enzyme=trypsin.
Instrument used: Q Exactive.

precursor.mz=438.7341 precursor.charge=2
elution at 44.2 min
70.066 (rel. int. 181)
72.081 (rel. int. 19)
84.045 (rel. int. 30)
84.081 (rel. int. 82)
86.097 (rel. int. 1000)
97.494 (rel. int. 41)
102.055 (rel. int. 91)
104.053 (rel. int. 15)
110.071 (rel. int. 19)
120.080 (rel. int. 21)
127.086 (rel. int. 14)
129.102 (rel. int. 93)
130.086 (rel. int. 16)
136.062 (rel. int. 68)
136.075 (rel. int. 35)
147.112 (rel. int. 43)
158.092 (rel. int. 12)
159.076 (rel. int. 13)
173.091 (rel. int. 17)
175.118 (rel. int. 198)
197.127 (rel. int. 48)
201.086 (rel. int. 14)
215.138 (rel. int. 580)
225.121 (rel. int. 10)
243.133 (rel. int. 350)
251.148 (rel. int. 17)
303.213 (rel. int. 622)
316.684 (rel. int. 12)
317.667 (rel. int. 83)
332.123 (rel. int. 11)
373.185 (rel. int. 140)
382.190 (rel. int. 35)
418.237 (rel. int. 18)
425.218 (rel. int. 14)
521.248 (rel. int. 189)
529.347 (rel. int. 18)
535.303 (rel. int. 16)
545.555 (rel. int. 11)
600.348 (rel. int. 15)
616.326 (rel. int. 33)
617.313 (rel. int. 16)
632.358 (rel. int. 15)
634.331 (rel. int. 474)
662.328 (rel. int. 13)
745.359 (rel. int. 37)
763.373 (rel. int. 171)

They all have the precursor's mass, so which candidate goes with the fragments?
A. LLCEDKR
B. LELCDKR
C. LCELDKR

Which one? B, LELCDKR. Matches (b and y ions) = 5 for A, 9 for B and 5 for C.

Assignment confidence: 99%
Peak assignments: 84.045 imm(E-H2O) | 84.081 imm(K-NH3) | 86.097 imm(L/I) | 102.055 imm(E) | 158.092 y1-NH3 | 175.118 y1 | 215.138 a2 | 225.121 b2-H2O | 243.133 b2 | 303.213 y2 | 317.667 y5++ | 373.185 y6-H2O++ | 382.190 y6++ | 418.237 y3 | 521.248 y4 | 616.326 y5-H2O | 634.331 y5 | 745.359 y6-H2O | 763.373 y6